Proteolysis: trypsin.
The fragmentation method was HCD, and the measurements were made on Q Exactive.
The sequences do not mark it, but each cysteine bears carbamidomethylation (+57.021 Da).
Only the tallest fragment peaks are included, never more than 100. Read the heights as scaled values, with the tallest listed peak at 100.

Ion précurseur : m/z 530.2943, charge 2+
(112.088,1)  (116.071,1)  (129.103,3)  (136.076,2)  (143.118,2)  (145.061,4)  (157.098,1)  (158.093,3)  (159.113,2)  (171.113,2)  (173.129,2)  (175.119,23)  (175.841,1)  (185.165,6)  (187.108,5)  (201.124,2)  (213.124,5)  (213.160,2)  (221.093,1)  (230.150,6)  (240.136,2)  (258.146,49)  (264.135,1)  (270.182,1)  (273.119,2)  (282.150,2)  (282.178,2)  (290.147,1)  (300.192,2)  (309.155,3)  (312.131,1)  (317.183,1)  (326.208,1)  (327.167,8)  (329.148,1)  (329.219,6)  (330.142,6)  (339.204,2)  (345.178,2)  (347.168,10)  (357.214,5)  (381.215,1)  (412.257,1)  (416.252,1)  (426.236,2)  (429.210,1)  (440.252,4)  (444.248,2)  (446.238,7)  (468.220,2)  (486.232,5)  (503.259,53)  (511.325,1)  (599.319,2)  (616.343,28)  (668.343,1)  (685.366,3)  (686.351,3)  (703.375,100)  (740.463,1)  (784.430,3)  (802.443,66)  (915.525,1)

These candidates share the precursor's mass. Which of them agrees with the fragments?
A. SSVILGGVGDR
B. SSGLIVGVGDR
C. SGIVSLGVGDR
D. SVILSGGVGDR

Best fit: C

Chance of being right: 0.99
Fragment matches: 175.119 [y(1)], 290.147 [y(2)], 347.168 [y(3)], 446.238 [y(4)], 503.259 [y(5)], 616.343 [y(6)], 703.375 [y(7)], 802.443 [y(8)], 915.525 [y(9)], 145.061 [b(2)], 258.146 [b(3)], 357.214 [b(4)], 444.248 [b(5)], 158.093 [y(1)-17], 273.119 [y(2)-17], 330.142 [y(3)-17], 429.210 [y(4)-17], 486.232 [y(5)-17], 599.319 [y(6)-17], 685.366 [y(7)-18], 686.351 [y(7)-17], 784.430 [y(8)-18], 240.136 [b(3)-18], 339.204 [b(4)-18], 426.236 [b(5)-18], 230.150 [a(3)], 329.219 [a(4)], 416.252 [a(5)], 129.103 [int(GV-28)], 143.118 [int(GI-28)], 157.098 [int(GV)], 159.113 [int(VS-28)], 171.113 [int(GI)], 173.129 [int(SL-28)], 185.165 [int(IV-28)], 187.108 [int(VS)], 201.124 [int(SL)], 213.160 [int(IV)], 270.182 [int(GIV)], 300.192 [int(IVS)], 329.148 [int(GVGD)], 112.088 [imm R-17]